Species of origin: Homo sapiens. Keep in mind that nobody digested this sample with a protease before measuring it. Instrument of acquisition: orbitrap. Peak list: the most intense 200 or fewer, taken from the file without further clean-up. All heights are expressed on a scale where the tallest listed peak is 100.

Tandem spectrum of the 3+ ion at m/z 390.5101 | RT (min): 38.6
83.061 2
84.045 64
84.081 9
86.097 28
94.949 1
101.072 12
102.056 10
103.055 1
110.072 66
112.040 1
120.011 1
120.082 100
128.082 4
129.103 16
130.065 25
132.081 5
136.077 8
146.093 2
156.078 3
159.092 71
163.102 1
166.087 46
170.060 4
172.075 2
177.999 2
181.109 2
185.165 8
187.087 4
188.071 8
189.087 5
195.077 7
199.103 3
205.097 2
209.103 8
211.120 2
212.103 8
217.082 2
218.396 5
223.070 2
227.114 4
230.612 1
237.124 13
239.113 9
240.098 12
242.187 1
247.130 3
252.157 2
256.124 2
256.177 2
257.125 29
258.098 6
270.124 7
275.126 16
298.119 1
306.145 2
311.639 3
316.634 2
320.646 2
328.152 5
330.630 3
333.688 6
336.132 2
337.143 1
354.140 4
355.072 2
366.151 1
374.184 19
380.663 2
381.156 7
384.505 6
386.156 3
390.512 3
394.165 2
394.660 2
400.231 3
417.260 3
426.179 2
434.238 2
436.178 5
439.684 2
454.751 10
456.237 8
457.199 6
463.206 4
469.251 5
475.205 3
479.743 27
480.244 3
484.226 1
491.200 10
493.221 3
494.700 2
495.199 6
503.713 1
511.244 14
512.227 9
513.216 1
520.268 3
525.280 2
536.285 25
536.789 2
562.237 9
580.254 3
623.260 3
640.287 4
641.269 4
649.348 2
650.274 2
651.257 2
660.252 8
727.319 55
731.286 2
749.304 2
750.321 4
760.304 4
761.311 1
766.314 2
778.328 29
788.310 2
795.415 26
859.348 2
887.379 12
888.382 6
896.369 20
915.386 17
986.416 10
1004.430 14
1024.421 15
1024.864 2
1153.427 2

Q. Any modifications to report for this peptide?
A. No reportable modification.

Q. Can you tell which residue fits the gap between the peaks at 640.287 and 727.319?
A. Observed difference: 87.032. Matching residue: serine (S). Residue mass: 87.032.

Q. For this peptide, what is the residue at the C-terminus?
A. Phenylalanine, symbol F.

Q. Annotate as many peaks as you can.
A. 166.087: y1+ +F, 237.124: y2+ +A, 374.184: y3+ +H, 511.244: y4+ +H, 256.124: y4++, 640.287: y5+ +E, 320.646: y5++, 727.319: y6+ +S, 457.199: y7++ +W, 257.125: b2+ +QQ, 1004.430: b8+, 311.639: y5-H2O++, 1024.421: y8-NH3+, 239.113: b2-H2O+, 240.098: b2-NH3+, 426.179: b3-NH3+, 512.227: b4-H2O+, 513.216: b4-NH3+, 641.269: b5-H2O+, 778.328: b6-H2O+, 915.386: b7-H2O+, 986.416: b8-H2O+, 101.072: a1+, 384.505: precursor-H2O+++, 390.512: precursor+++, 181.109: int(HA-CO), 189.087: int(SE-CO), 209.103: int(HA), 217.082: int(SE), 247.130: int(HH-CO), 275.126: int(HH), 336.132: int(SEH-H2O), 354.140: int(SEH), 475.205: int(EHHA), 491.200: int(SEHH), 84.045: imm(E-H2O), 102.056: imm(E), 110.072: imm(H), 120.082: imm(F), 159.092: imm(W)

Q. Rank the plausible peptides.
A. QQWSEHHAF - 99%

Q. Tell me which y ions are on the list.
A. y1, y2, y3, y4, y5, y6 and y7.

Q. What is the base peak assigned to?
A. It is imm(F) at m/z 120.082: the immonium ion of phenylalanine.

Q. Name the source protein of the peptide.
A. Probable helicase with zinc finger domain (HELZ, P42694), residues 1516 to 1524.